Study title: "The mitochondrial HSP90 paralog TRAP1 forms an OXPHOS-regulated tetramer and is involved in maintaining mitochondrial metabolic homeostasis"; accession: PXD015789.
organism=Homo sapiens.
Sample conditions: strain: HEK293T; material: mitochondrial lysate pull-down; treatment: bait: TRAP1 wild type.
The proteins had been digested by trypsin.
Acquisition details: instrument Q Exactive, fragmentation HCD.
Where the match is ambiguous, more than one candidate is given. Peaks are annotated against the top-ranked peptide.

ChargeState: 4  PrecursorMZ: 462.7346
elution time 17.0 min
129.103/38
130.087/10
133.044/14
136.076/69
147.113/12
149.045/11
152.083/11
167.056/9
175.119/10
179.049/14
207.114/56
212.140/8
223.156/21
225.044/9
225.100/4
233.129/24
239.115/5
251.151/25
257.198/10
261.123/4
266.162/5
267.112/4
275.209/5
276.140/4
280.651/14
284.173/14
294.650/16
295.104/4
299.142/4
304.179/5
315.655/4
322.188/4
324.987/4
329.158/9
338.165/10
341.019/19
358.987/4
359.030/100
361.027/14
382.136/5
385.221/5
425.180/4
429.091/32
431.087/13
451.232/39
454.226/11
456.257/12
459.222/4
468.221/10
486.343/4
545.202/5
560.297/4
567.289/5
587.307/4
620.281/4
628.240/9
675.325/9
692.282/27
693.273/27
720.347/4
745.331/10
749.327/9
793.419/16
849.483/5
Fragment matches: 147.113 = y1 +K; 275.209 = y2 +K; 587.307 = y9²⁺; 251.151 = b2 +HL; 322.188 = b3 +A; 451.232 = b4 +E; 294.650 = b5²⁺ +H; 675.325 = b6 +S; 338.165 = b6²⁺; 468.221 = b8²⁺ +PY; 129.103 = y1-H2O; 130.087 = y1-NH3; 257.198 = y2-H2O; 486.343 = y4-CH4SO; 849.483 = y7-CH4SO; 304.179 = b3-H2O; 329.158 = b6-H2O²⁺; 459.222 = b8-H2O²⁺; 223.156 = a2; 425.180 = internal-AEHS; 136.076 = imm. Y
Assignment: HLAEHSPYYEAM[+15.9949]KKK
Probability: 0.99
Modified residues: oxidation on M12 | Formula: C83H126N22O24S | Calculated mass: 1846.9036 Da | Intensity explained: 36% | Backbone bonds with an ion: 8 of 14 | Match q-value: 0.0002 | Taxon: Homo sapiens | Residues whose order the peaks leave open: H1-L2, P7-Y8, Y9-K13